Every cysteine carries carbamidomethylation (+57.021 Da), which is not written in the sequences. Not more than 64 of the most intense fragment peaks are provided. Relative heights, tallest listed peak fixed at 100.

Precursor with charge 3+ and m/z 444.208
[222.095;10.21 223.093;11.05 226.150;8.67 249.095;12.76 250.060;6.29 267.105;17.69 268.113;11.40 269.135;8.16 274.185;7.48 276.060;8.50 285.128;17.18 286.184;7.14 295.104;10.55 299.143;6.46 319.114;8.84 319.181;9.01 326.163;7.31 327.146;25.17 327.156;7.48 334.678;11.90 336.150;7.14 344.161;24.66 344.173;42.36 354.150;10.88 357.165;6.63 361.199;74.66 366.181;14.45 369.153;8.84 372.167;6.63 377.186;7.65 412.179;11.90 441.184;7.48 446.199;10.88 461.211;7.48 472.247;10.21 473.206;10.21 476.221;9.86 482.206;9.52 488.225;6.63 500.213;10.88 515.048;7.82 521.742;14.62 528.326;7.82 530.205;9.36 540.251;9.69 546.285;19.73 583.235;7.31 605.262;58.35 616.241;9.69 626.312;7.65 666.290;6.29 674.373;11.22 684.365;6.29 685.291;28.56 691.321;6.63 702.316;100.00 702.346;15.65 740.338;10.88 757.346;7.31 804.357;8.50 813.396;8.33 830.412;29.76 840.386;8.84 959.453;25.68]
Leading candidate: SFHEKPEDWR
Assignment confidence: high, 99%
Also possible: -
PTMs: none
Molecular formula: C60H83N17O18
Theoretical neutral mass: 1329.6102 Da
Backbone bonds with an ion: 6 of 9
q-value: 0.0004
Measured neutral mass: 1329.602 Da
Residues whose order the peaks leave open: S1-H3, W9-R10
Explained peaks: {"361.199": "y2+ +WR", "476.221": "y3+ +D", "605.262": "y4+ +E", "702.316": "y5+ +P", "830.412": "y6+ +K", "959.453": "y7+ +E", "372.167": "b3+ +SFH", "685.291": "y5-NH3+", "813.396": "y6-NH3+", "540.251": "y8-NH3++", "354.150": "b3-H2O+", "344.173": "a3+"}

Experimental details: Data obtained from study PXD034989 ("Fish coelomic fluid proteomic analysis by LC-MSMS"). Proteolytic enzyme: trypsin. Measurements were performed with timsTOF Pro as the instrument.